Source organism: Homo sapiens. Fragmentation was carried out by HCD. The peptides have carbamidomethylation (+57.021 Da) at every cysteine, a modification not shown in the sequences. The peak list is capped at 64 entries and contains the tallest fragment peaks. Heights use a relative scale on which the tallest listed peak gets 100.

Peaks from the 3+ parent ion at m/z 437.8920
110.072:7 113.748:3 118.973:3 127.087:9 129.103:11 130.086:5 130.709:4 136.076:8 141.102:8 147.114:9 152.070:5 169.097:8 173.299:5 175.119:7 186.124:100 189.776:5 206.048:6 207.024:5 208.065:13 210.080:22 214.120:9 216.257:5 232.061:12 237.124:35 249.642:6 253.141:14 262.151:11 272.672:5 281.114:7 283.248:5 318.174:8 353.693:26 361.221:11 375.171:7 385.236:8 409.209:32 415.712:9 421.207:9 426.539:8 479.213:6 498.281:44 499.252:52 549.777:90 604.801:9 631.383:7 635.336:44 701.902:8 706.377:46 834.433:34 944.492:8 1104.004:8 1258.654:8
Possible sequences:
1) NVTYQAHHVSR (high)
Formula: C56H86N20O17
Calculated monoisotopic mass: 1310.6480 Da
Explained intensity: 64%
Bonds covered: 9 of 10
Source protein: Bifunctional 3'-phosphoadenosine 5'-phosphosulfate synthase 1 (PAPSS1, O43252)
Residues: 27-37
Observed mass: 1310.654 Da
Residues the ladder does not order: N1-V2
Peaks accounted for: a2 = 186.124; y9 2+ = 549.777; y8 2+ = 499.252; y6 = 706.377; y5 = 635.336; y4 = 498.281; y7 = 834.433; y7-NH3 2+ = 409.209; y6 2+ = 353.693; y2 = 262.151; y3 = 361.221; b2 = 214.120; y5 2+ = 318.174; immonium Y = 136.076; immonium H = 110.072; y1 = 175.119; y4 2+ = 249.642